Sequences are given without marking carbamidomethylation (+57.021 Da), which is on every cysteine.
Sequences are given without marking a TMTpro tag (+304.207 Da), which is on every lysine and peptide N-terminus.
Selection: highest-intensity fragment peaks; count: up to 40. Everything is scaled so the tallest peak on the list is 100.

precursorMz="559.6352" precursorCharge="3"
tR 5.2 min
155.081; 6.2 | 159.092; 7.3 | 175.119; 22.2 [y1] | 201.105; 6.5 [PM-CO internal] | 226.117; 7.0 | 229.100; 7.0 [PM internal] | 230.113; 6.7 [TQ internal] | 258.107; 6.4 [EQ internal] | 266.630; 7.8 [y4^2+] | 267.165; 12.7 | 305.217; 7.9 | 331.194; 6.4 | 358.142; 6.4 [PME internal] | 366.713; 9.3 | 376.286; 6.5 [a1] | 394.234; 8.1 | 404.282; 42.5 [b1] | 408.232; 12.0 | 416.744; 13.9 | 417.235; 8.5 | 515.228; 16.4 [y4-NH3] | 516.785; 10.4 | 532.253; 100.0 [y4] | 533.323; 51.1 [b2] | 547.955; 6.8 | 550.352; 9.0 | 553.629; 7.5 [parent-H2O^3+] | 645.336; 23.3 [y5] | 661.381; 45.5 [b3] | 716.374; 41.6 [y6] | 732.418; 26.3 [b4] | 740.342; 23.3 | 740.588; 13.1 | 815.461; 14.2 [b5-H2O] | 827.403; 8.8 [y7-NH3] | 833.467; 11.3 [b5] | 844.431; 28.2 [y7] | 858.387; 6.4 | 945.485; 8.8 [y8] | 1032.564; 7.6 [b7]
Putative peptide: VEQATQAIPMER
Conf.: 0.99
Competing matches: none in contention
Error: -3.0 ppm
Matched intensity: 75%
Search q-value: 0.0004

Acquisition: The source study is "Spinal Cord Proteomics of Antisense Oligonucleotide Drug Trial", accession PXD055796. Sampled organism(s): Homo sapiens. Recorded for this sample: run type: fraction series; material: spinal cord tissue; extract: high-pH reversed-phase peptide fraction; fraction: 62. Protein cleavage by trypsin. Note that the data were acquired on Orbitrap Astral with HCD fragmentation.